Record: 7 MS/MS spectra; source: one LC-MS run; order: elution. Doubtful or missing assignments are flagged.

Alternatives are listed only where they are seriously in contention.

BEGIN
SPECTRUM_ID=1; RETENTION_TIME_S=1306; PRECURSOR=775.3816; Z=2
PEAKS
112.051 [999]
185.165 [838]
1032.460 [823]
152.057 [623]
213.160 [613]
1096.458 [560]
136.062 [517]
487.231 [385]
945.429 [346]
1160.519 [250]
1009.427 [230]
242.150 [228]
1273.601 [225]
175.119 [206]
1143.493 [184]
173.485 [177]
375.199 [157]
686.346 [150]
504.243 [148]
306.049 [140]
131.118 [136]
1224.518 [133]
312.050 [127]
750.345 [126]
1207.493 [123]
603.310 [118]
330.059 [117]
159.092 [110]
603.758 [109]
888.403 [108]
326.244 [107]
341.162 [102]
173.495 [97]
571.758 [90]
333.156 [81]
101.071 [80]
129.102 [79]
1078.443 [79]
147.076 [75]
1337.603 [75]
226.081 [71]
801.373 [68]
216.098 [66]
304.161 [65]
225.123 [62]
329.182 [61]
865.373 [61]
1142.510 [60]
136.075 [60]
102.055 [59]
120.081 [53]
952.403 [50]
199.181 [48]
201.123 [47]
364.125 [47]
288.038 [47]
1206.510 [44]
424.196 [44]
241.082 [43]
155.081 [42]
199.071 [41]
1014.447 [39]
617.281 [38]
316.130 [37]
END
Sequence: VILQSGSDM(ox)VEAER
ID confidence: almost certain, 99%
Close rivals: nothing close
Mods: oxidation on M9
Molecular formula: C63H108N18O25S
Precursor error: +2.1 ppm
Bond coverage: 12 of 13
Taxon: Bos taurus
Residues the ladder does not order: V1-I2
What each peak is:
101.071	Imm-Q
102.055	Imm-E
175.119	y1
185.165	a2
213.160	b2
304.161	y2
326.244	b3
329.182	int. LQS
375.199	y3
504.243	y4
603.310	y5
603.758	y11-H2O^2
686.346	y6-CH4SO
750.345	y6
801.373	y7-CH4SO
865.373	y7
888.403	y8-CH4SO
945.429	y9-CH4SO
952.403	y8
1009.427	y9
1032.460	y10-CH4SO
1078.443	y10-H2O
1096.458	y10
1160.519	y11-CH4SO
1206.510	y11-H2O
1207.493	y11-NH3
1224.518	y11
1273.601	y12-CH4SO
1337.603	y12

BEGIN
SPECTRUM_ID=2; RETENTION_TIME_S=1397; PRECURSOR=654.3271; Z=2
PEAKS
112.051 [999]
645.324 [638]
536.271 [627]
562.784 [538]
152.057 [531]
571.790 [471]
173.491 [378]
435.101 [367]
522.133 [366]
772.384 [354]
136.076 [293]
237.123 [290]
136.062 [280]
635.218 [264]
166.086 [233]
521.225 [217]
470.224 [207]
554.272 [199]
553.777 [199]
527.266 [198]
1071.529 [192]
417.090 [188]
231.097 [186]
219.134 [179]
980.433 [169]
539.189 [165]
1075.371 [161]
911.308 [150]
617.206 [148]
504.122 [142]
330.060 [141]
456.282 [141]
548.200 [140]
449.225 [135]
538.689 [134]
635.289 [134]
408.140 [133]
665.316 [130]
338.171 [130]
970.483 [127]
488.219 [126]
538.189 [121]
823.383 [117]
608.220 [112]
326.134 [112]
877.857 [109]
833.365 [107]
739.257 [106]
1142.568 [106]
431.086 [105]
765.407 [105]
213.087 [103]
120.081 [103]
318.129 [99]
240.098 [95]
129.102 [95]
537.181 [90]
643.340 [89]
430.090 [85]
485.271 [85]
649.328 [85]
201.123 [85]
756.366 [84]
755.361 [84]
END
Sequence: QKVEGTEPTTAF
ID confidence: almost certain, 99%
Close rivals: nothing close
Mods: none
Molecular formula: C57H90N14O21
Precursor error: -0.6 ppm
Bond coverage: 6 of 11
Taxon: Homo sapiens
Residues the ladder does not order: Q1-E4, G5-T6, P8-T9
What each peak is:
120.081	Imm-F
166.086	y1
237.123	y2
338.171	y3
485.271	b4
527.266	b10-H2O^2
536.271	y5
562.784	b11-H2O^2
571.790	b11^2
643.340	b6
645.324	precursor-H2O^2
665.316	y6
755.361	b7-NH3
772.384	b7
823.383	y8
970.483	b9
1071.529	b10
1142.568	b11

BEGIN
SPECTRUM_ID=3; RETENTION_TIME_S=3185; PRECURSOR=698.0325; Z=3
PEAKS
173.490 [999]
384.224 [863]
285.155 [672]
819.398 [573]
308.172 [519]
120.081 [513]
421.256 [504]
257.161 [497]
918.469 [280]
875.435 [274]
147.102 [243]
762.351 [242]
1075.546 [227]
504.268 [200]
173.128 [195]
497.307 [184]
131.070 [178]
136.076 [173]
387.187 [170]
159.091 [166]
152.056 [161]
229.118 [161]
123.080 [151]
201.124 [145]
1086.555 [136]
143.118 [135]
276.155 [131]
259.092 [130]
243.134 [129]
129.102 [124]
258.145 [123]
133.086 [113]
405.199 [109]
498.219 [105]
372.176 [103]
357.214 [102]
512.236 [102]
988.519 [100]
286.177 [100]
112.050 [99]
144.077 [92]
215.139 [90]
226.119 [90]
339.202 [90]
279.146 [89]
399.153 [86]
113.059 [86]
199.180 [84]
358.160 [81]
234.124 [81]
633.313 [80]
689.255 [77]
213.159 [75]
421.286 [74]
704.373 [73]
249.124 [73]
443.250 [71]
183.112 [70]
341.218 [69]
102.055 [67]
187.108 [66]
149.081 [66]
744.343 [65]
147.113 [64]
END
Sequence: (cam)-LHLPADDVVSIIEEVEEK
ID confidence: more likely than not, 65%
Close rivals: LH(cam)LPADDVVSIIEEVEEK (less likely, 10%)
The fragments leave the site open.
What each peak is under the best match:
102.055	Imm-E
129.102	y1-H2O
143.118	a1
147.113	y1
258.145	y2-H2O
276.155	y2
286.177	int. VVS
308.172	b2
358.160	int. EEV
372.176	int. IEE
387.187	y3-H2O
399.153	int. PADD
405.199	y3
421.256	b3
443.250	int. SIIE
498.219	int. PADDV
504.268	y4
633.313	y5
704.373	b6
744.343	y6-H2O
762.351	y6
819.398	b7
875.435	y7
918.469	b8
988.519	y8
1075.546	y9
1086.555	b10-H2O

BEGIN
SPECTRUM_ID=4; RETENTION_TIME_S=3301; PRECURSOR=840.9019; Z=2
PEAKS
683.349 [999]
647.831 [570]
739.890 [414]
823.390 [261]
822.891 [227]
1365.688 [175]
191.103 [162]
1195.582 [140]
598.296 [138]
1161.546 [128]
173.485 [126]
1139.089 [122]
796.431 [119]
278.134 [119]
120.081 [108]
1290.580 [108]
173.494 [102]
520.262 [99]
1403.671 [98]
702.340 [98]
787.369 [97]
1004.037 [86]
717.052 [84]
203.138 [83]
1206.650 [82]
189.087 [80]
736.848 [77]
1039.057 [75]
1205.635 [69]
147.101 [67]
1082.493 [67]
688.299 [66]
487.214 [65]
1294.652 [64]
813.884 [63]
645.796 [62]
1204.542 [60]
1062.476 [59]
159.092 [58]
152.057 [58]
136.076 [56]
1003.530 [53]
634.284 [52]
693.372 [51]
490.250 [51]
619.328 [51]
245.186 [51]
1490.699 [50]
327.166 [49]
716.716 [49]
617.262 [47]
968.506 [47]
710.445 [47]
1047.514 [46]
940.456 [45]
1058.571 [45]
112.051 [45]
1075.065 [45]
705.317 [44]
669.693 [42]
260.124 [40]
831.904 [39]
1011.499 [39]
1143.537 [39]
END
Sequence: GVDNTFADELVELSTA
ID confidence: almost certain, 99%
Close rivals: nothing close
Mods: none
Molecular formula: C72H113N17O29
Precursor error: +0.1 ppm
Bond coverage: 8 of 15
Taxon: Homo sapiens
Residues the ladder does not order: G1-T5, D8-L10, T15-A16
What each peak is:
120.081	Imm-F
191.103	y2
260.124	y3-H2O
278.134	y3
487.214	b5
520.262	y5
617.262	b6-NH3
619.328	y6
634.284	b6
688.299	b7-NH3
705.317	b7
831.904	precursor-H2O^2
1047.514	y10
1062.476	b10
1143.537	b11-H2O
1161.546	b11
1290.580	b12
1403.671	b13
1490.699	b14

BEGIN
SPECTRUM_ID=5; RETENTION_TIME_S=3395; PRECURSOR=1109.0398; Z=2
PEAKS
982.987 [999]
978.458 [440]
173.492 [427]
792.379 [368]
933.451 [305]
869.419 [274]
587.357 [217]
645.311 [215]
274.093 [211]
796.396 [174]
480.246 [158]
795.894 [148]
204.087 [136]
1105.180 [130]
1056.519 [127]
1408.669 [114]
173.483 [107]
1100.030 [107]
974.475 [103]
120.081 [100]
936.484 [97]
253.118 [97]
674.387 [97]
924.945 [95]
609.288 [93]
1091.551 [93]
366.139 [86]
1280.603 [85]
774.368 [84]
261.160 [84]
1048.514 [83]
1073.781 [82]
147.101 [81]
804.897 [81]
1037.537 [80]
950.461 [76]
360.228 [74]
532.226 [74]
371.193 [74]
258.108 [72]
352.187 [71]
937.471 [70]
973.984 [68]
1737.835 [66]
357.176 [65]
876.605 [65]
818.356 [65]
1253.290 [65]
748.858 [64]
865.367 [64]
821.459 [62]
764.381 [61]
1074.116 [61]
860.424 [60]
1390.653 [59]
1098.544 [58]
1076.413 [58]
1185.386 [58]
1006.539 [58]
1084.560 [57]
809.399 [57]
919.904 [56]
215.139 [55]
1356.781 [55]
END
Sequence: LFVGGLSFDTNEQSLEQVFS
ID confidence: almost certain, 99%
Close rivals: nothing close
Mods: none
Molecular formula: C100H149N23O34
Precursor error: +0.6 ppm
Bond coverage: 13 of 19
Taxon: Homo sapiens
Residues the ladder does not order: L1-F2, G4-L6, N11-E12, S14-L15, F19-S20
What each peak is:
120.081	Imm-F
253.118	y2
261.160	b2
352.187	y3
357.176	int. EQV
360.228	b3
371.193	int. LEQ
480.246	y4
587.357	b6
609.288	y5
674.387	b7
792.379	y7-NH3
809.399	y7
821.459	b8
936.484	b9
937.471	y8
1037.537	b10
1100.030	precursor-H2O^2
1390.653	b13-H2O
1408.669	b13
1737.835	b16

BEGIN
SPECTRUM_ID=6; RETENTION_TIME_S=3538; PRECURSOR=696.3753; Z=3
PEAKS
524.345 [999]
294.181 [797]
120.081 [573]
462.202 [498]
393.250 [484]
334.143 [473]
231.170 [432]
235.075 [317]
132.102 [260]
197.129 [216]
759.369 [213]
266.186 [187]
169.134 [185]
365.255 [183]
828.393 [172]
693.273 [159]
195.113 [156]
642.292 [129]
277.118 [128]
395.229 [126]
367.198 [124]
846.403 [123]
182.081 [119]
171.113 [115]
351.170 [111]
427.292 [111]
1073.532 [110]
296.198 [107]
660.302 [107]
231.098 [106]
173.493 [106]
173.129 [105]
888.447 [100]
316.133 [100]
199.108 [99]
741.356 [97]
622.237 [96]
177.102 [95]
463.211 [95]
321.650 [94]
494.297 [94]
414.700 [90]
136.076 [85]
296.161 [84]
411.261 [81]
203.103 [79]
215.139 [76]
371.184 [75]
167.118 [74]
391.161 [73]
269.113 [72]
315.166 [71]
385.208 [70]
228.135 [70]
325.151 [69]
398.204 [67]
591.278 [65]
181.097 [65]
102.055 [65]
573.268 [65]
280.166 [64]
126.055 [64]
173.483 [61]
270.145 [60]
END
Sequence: M(ox)SVQPTVSLGGFEITPPVVL
ID confidence: almost certain, 99%
Close rivals: nothing close
Mods: oxidation on M1
Molecular formula: C95H155N21O29S
Precursor error: +1.0 ppm
Bond coverage: 11 of 19
Taxon: Homo sapiens
Residues the ladder does not order: M1-S2, P5-T6, L9-G11, F12-T15, P17-V18
What each peak is:
102.055	Imm-E
120.081	Imm-F
132.102	y1
167.118	int. PP-CO
169.134	int. PV-CO
171.113	int. LG
181.097	int. PT-H2O
195.113	int. PP
197.129	int. PV
199.108	int. PT
215.139	int. IT
228.135	int. VQ
231.170	y2
235.075	b2
270.145	b3-CH4SO
277.118	int. FE
294.181	int. PPV
296.161	int. TPP
296.198	int. PVV
315.166	int. SVQ
316.133	b3-H2O
334.143	b3
385.208	int. PTVS
391.161	int. GGFE
393.250	int. PPVV
395.229	int. TPPV
398.204	b4-CH4SO
427.292	y4
462.202	b4
524.345	y5
642.292	b6-H2O
660.302	b6
741.356	b7-H2O
759.369	b7
828.393	b8-H2O
846.403	b8
1073.532	b11

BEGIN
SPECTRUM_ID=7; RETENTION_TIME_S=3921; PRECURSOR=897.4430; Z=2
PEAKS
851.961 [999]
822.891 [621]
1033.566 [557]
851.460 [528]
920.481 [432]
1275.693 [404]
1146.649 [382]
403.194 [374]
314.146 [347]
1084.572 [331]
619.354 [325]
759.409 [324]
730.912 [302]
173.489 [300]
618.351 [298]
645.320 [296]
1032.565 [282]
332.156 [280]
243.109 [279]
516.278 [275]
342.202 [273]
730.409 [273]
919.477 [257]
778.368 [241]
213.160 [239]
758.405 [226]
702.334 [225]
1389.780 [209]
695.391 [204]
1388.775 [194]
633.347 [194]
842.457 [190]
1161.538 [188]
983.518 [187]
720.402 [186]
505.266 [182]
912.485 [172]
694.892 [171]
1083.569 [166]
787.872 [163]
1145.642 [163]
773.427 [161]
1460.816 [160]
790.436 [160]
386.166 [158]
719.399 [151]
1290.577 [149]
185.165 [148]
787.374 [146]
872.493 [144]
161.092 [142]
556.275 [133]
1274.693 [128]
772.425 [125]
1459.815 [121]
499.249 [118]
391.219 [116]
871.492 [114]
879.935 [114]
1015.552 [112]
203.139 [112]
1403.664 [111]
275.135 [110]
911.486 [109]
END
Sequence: GVDNTFADELVELSTAL
ID confidence: more likely than not, 65%
Close rivals: nothing close
What each peak is:
203.139	y2
386.166	b4
391.219	y4
633.347	y6
1161.538	b11
1290.577	b12
1403.664	b13

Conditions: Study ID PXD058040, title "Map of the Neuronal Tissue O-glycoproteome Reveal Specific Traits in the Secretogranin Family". Origin (species): Homo sapiens. The sample: strain: SH-SY5Y; material: conditioned culture medium (secretome); genotype: wild type; medium: serum-free RPMI. The digestion used trypsin. The mass spectrometer used was Orbitrap Fusion, with HCD as the fragmentation method.